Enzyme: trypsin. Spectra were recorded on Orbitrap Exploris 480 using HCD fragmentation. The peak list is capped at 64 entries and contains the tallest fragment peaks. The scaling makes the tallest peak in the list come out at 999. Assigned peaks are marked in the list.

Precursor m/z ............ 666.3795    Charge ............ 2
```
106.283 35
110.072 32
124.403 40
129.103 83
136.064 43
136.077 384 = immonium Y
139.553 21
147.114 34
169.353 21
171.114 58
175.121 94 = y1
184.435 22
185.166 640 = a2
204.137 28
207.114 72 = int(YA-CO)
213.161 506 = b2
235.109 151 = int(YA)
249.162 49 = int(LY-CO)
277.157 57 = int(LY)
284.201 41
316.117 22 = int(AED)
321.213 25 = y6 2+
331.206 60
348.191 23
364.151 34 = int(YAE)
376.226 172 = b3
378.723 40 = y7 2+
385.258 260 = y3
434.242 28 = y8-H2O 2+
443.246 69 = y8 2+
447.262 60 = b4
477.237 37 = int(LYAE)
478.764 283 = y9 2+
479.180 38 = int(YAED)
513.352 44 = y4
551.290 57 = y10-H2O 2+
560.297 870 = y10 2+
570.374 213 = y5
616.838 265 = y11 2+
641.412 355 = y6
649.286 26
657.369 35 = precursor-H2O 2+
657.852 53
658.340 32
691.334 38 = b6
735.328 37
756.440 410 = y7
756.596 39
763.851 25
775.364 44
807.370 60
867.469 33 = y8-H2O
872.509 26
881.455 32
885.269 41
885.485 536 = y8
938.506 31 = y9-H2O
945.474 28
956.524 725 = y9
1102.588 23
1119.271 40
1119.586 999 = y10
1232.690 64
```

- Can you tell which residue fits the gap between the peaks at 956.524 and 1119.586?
  The separation is 163.062, consistent with tyrosine (Y) at residue mass 163.063.

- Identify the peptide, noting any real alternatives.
  1) VLYAEDAGKPLR	0.90

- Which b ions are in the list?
  b2, b3, b4 and b6.

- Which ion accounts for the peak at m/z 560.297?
  The peak at m/z 560.297 comes from y10 2+, that is, the last 10 residues (YAEDAGKPLR), charge 2+.

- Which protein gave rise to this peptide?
  NADH:ubiquinone oxidoreductase (C3Y92_00840, A0A4V0YQC9, Solidesulfovibrio carbinolicus), residues 536 to 547.

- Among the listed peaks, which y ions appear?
  y1, y3, y4, y5, y6, y7, y8, y9, y10 and y11.